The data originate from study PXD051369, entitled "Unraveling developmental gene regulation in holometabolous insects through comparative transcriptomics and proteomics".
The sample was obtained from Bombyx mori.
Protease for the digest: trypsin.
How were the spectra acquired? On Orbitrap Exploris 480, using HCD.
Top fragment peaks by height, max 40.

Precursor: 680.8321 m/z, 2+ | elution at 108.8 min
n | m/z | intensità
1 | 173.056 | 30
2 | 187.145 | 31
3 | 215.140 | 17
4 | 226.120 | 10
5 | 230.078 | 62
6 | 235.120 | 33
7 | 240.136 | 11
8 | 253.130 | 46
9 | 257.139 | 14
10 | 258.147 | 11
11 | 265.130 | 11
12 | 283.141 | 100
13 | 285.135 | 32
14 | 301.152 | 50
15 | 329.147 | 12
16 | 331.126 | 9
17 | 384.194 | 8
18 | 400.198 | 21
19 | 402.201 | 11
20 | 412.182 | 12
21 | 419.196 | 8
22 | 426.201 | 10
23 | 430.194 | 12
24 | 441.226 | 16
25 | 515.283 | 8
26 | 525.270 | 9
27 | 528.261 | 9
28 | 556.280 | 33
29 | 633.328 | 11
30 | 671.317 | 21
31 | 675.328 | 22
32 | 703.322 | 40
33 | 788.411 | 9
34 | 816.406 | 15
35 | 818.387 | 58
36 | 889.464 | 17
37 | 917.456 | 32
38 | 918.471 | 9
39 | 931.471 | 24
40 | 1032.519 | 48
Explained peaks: y2 (253.130) | y3 (400.198) | y6 (671.317) | y7 (818.387) | y8 (931.471) | y9 (1032.519) | b2 (173.056) | b3 (230.078) | b4 (329.147) | b5 (430.194) | y2-H2O (235.120) | b5-H2O (412.182) | b6-H2O (525.270) | a4 (301.152) | a5 (402.201) | int. TL-CO (187.145) | int. TL (215.140) | int. GVT-H2O (240.136) | int. FH-CO (257.139) | int. GVT (258.147) | int. FH (285.135) | int. FN[+0.9840]GV (419.196) | int. GVFH (441.226)
Top candidate: GDGVTLFN[+0.9840]GVFHP, 0.98
Theoretical neutral mass: 1359.6459 Da | Error: +2.7 ppm | Intensity explained: 63% | Order not fixed by the main ion series: G1-D2, N8-V10, H12-P13